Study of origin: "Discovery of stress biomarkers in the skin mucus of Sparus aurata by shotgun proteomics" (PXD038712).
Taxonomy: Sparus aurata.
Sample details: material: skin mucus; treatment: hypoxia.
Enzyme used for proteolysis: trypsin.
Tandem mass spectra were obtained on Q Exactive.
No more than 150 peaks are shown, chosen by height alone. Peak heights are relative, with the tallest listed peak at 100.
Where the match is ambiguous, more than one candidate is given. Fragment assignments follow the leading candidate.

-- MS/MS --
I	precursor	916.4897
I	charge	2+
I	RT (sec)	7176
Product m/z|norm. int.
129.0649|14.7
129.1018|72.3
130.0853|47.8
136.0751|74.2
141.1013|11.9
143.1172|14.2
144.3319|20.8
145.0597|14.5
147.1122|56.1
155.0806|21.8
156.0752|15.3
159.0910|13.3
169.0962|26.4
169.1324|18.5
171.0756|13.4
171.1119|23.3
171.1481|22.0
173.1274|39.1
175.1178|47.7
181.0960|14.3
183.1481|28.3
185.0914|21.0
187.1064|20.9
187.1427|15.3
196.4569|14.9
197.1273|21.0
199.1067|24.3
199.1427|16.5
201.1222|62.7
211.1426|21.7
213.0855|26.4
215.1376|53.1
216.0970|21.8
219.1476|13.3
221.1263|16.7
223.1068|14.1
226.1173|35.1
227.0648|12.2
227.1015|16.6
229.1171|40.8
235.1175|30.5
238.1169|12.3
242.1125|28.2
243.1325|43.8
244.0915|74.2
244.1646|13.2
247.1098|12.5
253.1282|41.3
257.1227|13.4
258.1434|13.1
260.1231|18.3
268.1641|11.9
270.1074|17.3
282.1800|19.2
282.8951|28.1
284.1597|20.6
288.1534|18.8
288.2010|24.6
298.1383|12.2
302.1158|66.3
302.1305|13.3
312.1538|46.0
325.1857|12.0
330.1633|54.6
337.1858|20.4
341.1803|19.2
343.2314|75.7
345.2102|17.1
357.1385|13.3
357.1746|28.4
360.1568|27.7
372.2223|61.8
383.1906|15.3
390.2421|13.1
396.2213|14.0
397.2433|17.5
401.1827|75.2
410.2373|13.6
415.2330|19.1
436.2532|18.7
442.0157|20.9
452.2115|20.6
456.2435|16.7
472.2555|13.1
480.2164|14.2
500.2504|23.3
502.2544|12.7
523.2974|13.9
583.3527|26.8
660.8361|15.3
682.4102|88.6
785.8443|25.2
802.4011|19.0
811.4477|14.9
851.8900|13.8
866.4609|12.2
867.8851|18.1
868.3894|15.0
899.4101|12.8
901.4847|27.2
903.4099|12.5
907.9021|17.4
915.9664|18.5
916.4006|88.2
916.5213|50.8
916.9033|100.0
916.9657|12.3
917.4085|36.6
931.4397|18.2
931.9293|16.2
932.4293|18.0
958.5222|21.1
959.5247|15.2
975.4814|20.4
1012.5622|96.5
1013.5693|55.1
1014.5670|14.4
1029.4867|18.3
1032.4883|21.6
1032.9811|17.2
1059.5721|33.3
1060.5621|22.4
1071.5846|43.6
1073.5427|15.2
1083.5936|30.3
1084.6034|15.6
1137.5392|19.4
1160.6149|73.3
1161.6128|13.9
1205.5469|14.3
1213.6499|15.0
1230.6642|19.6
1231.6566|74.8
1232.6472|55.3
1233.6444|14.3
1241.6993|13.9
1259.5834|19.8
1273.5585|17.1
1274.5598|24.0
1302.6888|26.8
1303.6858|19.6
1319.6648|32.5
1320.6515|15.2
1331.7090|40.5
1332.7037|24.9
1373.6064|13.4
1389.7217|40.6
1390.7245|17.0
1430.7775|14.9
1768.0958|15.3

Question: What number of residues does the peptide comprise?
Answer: Number of residues: 17.

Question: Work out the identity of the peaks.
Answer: 147.11 = y1 +K, 343.23 = y3 +PV, 682.41 = y6 +PLE, 811.45 = y7 +E, 958.52 = y8 +F, 1059.57 = y9 +T, 1160.61 = y10 +T, 1231.66 = y11 +A, 1302.69 = y12 +A, 1389.72 = y13 +S, 243.13 = b2 +LE, 330.16 = b3 +S, 129.10 = y1-H2O, 130.09 = y1-NH3, 1213.65 = y11-H2O, 312.15 = b3-H2O, 215.14 = a2, 288.15 = int SLS, 959.52 = y8 13C, 1161.61 = y10 13C, 1303.69 = y12 13C, 1390.72 = y13 13C

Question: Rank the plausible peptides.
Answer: LESLSAATTFEPLEPVK
Posterior probability: 0.99

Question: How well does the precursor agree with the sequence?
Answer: The deviation from the calculated m/z of 916.4880 is +1.8 ppm.

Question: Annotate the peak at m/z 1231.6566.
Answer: m/z 1231.6566 is y11: the last 11 residues (ATTFEPLEPVK), charge 1+.

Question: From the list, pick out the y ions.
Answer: y1, y3, y6, y7, y8, y9, y10, y11, y12 and y13.